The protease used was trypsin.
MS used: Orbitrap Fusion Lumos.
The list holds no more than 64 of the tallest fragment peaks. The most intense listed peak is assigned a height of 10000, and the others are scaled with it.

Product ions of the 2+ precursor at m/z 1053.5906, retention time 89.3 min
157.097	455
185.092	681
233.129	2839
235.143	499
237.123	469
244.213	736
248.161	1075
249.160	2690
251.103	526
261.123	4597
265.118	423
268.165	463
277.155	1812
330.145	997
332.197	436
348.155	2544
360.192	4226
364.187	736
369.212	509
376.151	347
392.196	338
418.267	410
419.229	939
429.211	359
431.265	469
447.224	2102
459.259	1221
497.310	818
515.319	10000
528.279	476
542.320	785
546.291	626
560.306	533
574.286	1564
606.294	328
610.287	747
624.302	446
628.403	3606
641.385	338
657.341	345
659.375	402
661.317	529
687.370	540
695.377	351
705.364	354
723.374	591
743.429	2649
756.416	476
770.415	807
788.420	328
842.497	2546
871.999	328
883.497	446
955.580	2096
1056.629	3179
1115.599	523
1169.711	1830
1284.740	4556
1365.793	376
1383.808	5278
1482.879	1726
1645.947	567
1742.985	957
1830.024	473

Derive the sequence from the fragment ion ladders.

Neutral precursor mass: 2105.167 Da, from m/z 1053.5906 at charge 2+.

Starting from water plus a proton (19.018), the y series reads from the C-terminus:
y2 248.161: +229.143 = tentatively K + T, order unknown
y4 418.267: +170.106 = tentatively A + V, or G + L/I, order unknown
y5 515.319: +97.052 = P
y6 628.403: +113.084 = L/I
y7 743.429: +115.026 = D
y8 842.497: +99.068 = V
y9 955.580: +113.083 = L/I
y10 1056.629: +101.049 = T
y11 1169.711: +113.082 = L/I
y12 1284.740: +115.029 = D
y13 1383.808: +99.068 = V
y14 1482.879: +99.071 = V
y15 1645.947: +163.068 = Y
y16 1742.985: +97.038 = P
y17 1830.024: +87.039 = S
Gap from the last y ion to MH+: 276.15 = tentatively L/I + Y, order unknown

b-ion ladder, read starting at the N-terminus, from a single proton (1.007):
b2 277.155: +276.148 = tentatively L/I + Y, order unknown
b3 364.187: +87.032 = S
b5 624.302: +260.115 = tentatively L/I + M(+15.99), or P + Y, order unknown
b6 723.374: +99.072 = V

Sequence with mass gaps: <276.148>SPYVVDLTLVDLP<170.106><229.143>. I and L are not distinguished.

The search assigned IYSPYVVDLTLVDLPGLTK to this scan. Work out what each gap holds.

The gap of 276.148 is IY, calculated 276.147.
The gap of 170.106 is GL, calculated 170.106.
The gap of 229.143 is TK, calculated 229.143.
Peptide mass: 2105.166 Da (calculated).

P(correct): 99%
Assigned peaks: 157.10 (int. SP-CO), 185.09 (int. SP), 233.13 (int. PY-CO), 248.16 (y2), 249.16 (a2), 251.10 (int. YS), 261.12 (int. PY), 268.17 (int. LPG), 277.16 (b2), 330.15 (int. YSP-H2O), 348.16 (int. YSP), 360.19 (int. PYV), 364.19 (b3), 369.21 (int. PGLT), 418.27 (y4), 447.22 (int. SPYV), 459.26 (int. PYVV), 497.31 (y5-H2O), 515.32 (y5), 574.29 (int. PYVVD), 606.29 (b5-H2O), 624.30 (b5), 628.40 (y6), 687.37 (int. PYVVDL), 695.38 (a6), 705.36 (b6-H2O), 723.37 (b6), 743.43 (y7), 842.50 (y8), 872.00 (y16++), 955.58 (y9), 1056.63 (y10), 1169.71 (y11), 1284.74 (y12), 1365.79 (y13-H2O), 1383.81 (y13), 1482.88 (y14), 1645.95 (y15), 1742.99 (y16), 1830.02 (y17)